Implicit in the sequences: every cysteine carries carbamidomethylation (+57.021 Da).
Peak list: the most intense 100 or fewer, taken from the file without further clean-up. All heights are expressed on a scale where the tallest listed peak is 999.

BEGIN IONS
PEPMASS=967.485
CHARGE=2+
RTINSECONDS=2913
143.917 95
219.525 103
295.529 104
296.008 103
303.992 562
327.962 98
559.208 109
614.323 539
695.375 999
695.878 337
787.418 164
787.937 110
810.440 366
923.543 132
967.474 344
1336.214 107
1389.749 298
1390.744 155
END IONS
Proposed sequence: SEGSPSPPANSLPVPAGNGAK
Match confidence: 0.90
Modifications: none; Calculated monoisotopic mass: 1932.9541 Da; Matched intensity: 71%; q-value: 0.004; From protein: Microtubule-associated protein (map4l, E7FBI2); Protein's organism: Danio rerio; Observed mass: 1932.955 Da; Order taken from the database: S1-S4, P5-S6, P7-S11, P13-V14, P15-K21
Assigned peaks: 614.323 (y7), 695.375 (y15++), 695.878 (y15++ M+1), 787.418 (y17++), 810.440 (y9), 923.543 (y10), 967.474 (prec++), 1389.749 (y15), 1390.744 (y15 M+1)

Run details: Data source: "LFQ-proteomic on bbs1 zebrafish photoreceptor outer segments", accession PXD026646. The sample was obtained from Danio rerio. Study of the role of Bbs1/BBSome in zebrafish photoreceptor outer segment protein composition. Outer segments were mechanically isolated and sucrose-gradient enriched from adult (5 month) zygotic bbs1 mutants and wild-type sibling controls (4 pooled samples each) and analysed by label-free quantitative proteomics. The sample: material: photoreceptor outer segments (retina); genotype: wild type sibling; time: adult, 5 months; extract: sucrose gradient enriched outer segments. Enzymatic digestion was performed using trypsin. These are HCD spectra acquired on Q Exactive HF.